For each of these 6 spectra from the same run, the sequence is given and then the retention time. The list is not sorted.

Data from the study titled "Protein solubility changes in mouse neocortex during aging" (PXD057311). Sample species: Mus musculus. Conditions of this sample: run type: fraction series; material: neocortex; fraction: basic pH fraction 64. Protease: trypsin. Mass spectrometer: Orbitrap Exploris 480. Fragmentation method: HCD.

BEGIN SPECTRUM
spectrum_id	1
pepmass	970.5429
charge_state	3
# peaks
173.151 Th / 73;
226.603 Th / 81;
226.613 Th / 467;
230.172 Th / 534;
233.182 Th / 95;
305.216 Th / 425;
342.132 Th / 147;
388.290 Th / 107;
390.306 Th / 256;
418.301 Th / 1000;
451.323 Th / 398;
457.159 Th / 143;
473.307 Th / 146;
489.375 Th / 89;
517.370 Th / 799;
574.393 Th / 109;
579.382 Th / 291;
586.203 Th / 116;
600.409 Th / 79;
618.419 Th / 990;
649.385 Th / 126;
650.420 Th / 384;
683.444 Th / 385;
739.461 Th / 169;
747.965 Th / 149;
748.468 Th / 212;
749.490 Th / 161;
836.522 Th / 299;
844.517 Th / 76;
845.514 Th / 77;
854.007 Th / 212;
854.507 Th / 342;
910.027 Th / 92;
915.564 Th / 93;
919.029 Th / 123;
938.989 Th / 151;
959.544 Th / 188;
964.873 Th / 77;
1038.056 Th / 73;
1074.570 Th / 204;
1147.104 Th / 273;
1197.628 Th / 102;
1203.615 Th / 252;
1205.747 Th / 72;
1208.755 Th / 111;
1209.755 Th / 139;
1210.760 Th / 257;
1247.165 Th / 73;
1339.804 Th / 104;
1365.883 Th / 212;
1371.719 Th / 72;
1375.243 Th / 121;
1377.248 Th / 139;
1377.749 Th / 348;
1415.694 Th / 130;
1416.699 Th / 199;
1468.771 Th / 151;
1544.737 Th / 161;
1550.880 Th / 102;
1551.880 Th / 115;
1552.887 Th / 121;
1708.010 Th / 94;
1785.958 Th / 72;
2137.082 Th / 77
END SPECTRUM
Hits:
1. [TMTpro]-LVTPEDDEPDEPK[TMTpro]SVAQK[TMTpro] | high, 99%
Marked peaks: {"y1+": 451.323, "y2+": 579.382, "y3+": 650.420, "y4+": 749.490, "y5+": 836.522, "y7+": 1365.883, "y7++": 683.444, "y8++": 747.965, "y10++": 854.007, "b1+": 418.301, "b2+": 517.370, "b3+": 618.419, "b5+": 844.517, "b6+": 959.544, "b7+": 1074.570, "b8+": 1203.615, "b10+": 1415.694, "b11+": 1544.737, "b3-H2O+": 600.409, "a1+": 390.306, "a2+": 489.375, "precursor-NH3+++": 964.873, "internal PED": 342.132, "internal PEDD": 457.159, "internal PEDDE": 586.203, "internal PK[TMTpro]SVAQ": 915.564, "intact tag": 305.216, "y8++ iso1": 748.468, "b5+ iso1": 845.514, "y10++ iso1": 854.507, "b10+ iso1": 1416.699}
RT (min): 85.5

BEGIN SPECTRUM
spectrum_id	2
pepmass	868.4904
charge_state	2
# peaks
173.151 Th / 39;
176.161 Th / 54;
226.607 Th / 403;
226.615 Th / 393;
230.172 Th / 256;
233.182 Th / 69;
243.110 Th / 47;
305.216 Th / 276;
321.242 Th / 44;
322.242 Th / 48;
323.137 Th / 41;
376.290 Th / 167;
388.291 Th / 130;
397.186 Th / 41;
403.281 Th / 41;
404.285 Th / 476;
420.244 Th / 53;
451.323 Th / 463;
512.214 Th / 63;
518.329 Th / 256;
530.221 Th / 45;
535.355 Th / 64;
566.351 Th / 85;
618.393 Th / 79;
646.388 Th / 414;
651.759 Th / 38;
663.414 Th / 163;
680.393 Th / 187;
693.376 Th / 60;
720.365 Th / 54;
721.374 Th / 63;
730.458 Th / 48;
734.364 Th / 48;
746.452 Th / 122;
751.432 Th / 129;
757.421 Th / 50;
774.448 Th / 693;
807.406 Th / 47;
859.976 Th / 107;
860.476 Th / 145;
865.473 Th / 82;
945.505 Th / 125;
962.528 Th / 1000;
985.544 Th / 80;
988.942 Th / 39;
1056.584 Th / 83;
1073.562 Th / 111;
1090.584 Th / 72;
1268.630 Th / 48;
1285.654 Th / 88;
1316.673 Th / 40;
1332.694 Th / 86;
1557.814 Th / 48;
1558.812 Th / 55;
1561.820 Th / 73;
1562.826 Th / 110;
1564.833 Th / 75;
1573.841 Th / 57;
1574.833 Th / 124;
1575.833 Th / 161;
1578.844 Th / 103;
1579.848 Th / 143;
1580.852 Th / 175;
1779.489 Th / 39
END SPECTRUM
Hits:
1. [TMTpro]-VNQQPNANDK[TMTpro] | high, 99%
Marked peaks: {"y1+": 451.323, "y2+": 566.351, "y3+": 680.393, "y4+": 751.432, "y5+": 865.473, "y6+": 962.528, "y7+": 1090.584, "y9+": 1332.694, "b1+": 404.285, "b2+": 518.329, "b3+": 646.388, "b4+": 774.448, "b6+": 985.544, "b7+": 1056.584, "b9+": 1285.654, "y6-NH3+": 945.505, "y7-NH3+": 1073.562, "b4-NH3+": 757.421, "b9-NH3+": 1268.630, "a1+": 376.290, "a3+": 618.393, "a4+": 746.452, "precursor-NH3++": 859.976, "internal NQ": 243.110, "internal PNAN": 397.186, "internal PNAND": 512.214, "intact tag": 305.216, "precursor-NH3++ iso1": 860.476}
RT (min): 31.5

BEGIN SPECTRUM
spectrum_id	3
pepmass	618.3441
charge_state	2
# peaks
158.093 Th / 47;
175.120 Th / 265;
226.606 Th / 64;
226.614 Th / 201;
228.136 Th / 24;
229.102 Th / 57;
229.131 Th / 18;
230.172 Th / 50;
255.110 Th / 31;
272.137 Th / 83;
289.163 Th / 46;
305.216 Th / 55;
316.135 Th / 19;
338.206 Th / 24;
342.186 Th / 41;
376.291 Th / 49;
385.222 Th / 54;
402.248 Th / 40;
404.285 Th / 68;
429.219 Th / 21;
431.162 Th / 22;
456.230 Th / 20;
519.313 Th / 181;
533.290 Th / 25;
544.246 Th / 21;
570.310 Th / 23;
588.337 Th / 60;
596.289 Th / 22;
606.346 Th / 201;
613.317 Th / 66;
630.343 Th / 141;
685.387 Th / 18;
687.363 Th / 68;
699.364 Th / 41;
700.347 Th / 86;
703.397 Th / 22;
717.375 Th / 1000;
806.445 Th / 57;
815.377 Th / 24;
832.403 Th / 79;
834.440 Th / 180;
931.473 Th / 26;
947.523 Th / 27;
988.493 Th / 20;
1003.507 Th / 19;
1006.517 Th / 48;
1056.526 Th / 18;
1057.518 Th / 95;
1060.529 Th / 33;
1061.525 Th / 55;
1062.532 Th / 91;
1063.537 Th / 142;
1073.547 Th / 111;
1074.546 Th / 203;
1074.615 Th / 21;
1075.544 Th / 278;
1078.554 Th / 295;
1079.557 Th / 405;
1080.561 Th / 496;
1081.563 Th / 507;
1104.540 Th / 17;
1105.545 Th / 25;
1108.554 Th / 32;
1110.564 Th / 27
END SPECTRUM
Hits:
1. [TMTpro]-VDSPMLNR | high, 99%
Marked peaks: {"y1+": 175.120, "y2+": 289.163, "y3+": 402.248, "y4+": 533.290, "y5+": 630.343, "y6+": 717.375, "y7+": 832.403, "b1+": 404.285, "b2+": 519.313, "b3+": 606.346, "b4+": 703.397, "b5+": 834.440, "b6+": 947.523, "y1-NH3+": 158.093, "y2-NH3+": 272.137, "y3-NH3+": 385.222, "y5-NH3+": 613.317, "y6-H2O+": 699.364, "y6-NH3+": 700.347, "y7-NH3+": 815.377, "b3-H2O+": 588.337, "b4-H2O+": 685.387, "a1+": 376.291, "a5+": 806.445, "internal LN": 228.136, "internal PM": 229.102, "internal SPM": 316.135, "internal PML": 342.186, "internal SPML": 429.219, "internal DSPM": 431.162, "internal PMLN": 456.230, "intact tag": 305.216}
RT (min): 51.4

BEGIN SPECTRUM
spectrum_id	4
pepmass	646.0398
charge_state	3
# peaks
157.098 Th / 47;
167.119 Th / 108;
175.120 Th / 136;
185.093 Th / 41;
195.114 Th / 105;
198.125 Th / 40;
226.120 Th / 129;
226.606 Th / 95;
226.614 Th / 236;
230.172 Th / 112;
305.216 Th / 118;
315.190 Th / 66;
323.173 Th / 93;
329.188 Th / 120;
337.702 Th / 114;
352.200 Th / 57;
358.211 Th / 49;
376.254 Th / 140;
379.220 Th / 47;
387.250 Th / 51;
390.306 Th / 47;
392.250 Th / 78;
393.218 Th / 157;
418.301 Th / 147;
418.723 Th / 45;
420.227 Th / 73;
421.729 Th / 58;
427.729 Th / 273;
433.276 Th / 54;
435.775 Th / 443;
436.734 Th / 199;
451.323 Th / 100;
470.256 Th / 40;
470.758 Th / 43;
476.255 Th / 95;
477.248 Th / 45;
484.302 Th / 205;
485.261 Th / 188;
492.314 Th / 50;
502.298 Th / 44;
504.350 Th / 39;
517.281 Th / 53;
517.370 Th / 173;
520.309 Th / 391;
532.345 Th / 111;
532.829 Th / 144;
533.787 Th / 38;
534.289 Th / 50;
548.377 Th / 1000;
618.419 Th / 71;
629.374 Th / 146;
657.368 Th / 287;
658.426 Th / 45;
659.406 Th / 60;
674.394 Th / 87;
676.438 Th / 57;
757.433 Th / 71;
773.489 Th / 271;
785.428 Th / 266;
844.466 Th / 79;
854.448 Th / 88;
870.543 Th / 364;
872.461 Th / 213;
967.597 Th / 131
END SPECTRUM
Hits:
1. [TMTpro]-SQHQSPPPPQPK[TMTpro] | high, 99%
Marked peaks: {"y1+": 451.323, "y2+": 548.377, "y3+": 676.438, "y4+": 773.489, "y4++": 387.250, "y5+": 870.543, "y5++": 435.775, "y6+": 967.597, "y6++": 484.302, "y7++": 532.829, "b1+": 392.250, "b2+": 520.309, "b3+": 657.368, "b3++": 329.188, "b4+": 785.428, "b4++": 393.218, "b5+": 872.461, "b5++": 436.734, "b6++": 485.261, "b7++": 533.787, "y3-H2O+": 658.426, "y3-NH3+": 659.406, "b2-H2O+": 502.298, "b5-H2O+": 854.448, "b5-H2O++": 427.729, "b6-H2O++": 476.255, "a2+": 492.314, "a3+": 629.374, "a4+": 757.433, "a5+": 844.466, "internal SP-CO": 157.098, "internal PP-CO": 167.119, "internal SP": 185.093, "internal PP": 195.114, "internal PQ-CO": 198.125, "internal PQ": 226.120, "internal PPQ": 323.173, "internal PPPQ": 420.227, "internal PPPPQ": 517.281, "intact tag": 305.216, "b7++ iso1": 534.289}
RT (min): 16.5

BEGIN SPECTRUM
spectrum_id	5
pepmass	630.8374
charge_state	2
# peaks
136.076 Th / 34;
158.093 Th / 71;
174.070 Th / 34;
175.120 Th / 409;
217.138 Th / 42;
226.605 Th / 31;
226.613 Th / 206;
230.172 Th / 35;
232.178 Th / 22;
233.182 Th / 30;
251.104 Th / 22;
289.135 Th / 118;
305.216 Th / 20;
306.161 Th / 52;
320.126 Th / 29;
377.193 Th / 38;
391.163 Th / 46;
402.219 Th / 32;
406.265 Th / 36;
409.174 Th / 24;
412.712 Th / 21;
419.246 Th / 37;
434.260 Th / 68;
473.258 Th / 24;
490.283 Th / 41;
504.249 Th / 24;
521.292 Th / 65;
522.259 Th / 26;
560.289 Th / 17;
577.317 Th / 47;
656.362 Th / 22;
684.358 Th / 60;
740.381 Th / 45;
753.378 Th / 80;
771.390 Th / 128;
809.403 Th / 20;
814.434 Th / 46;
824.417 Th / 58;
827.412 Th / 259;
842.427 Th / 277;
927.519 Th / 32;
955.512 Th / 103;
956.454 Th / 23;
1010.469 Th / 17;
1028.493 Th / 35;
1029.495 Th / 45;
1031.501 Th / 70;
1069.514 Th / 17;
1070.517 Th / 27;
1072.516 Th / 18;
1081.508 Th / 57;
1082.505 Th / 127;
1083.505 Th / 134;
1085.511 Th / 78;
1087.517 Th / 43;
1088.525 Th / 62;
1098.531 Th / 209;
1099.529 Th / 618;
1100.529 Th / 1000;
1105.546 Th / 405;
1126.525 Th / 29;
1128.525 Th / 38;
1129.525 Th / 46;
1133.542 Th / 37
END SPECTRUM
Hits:
1. [TMTpro]-ESYSALMR | high, 99%
Marked peaks: {"y1+": 175.120, "y2+": 306.161, "y3+": 419.246, "y4+": 490.283, "y5+": 577.317, "y6+": 740.381, "y7+": 827.412, "b1+": 434.260, "b2+": 521.292, "b3+": 684.358, "b4+": 771.390, "b5+": 842.427, "b6+": 955.512, "y1-NH3+": 158.093, "y2-NH3+": 289.135, "y3-NH3+": 402.219, "y4-NH3+": 473.258, "y5-NH3+": 560.289, "y7-H2O+": 809.403, "b4-H2O+": 753.378, "b5-H2O+": 824.417, "a1+": 406.265, "a3+": 656.362, "a5+": 814.434, "a6+": 927.519, "internal SYSA": 409.174, "immonium Y": 136.076, "intact tag": 305.216}
RT (min): 58.0

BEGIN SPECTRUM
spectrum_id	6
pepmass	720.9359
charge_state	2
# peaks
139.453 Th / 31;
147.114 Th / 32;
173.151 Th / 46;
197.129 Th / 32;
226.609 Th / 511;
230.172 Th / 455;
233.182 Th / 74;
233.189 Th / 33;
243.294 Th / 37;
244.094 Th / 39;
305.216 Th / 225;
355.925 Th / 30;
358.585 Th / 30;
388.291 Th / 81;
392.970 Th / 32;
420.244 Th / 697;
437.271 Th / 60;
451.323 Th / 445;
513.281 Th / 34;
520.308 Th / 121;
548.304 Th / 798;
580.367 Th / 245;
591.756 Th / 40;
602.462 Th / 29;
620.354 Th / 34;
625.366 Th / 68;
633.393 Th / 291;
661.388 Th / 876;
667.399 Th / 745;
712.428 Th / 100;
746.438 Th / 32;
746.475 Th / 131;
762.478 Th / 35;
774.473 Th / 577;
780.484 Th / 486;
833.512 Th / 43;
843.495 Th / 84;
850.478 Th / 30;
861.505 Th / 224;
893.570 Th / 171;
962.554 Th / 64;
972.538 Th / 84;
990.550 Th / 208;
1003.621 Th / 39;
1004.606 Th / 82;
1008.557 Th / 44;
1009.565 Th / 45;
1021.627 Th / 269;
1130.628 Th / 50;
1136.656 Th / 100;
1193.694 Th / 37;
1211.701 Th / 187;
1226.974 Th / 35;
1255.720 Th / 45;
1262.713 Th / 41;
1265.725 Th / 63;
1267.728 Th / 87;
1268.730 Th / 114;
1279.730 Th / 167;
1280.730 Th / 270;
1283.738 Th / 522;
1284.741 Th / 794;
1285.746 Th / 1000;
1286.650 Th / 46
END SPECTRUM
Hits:
1. [TMTpro]-DQILSEK[TMTpro] | high, 99%
Marked peaks: {"y1+": 451.323, "y2+": 580.367, "y3+": 667.399, "y4+": 780.484, "y5+": 893.570, "y6+": 1021.627, "b1+": 420.244, "b2+": 548.304, "b3+": 661.388, "b4+": 774.473, "b5+": 861.505, "b6+": 990.550, "y4-H2O+": 762.478, "y6-H2O+": 1003.621, "y6-NH3+": 1004.606, "b5-H2O+": 843.495, "b6-H2O+": 972.538, "a2+": 520.308, "a3+": 633.393, "a4+": 746.475, "a5+": 833.512, "a6+": 962.554, "precursor-NH3++": 712.428, "intact tag": 305.216}
RT (min): 64.8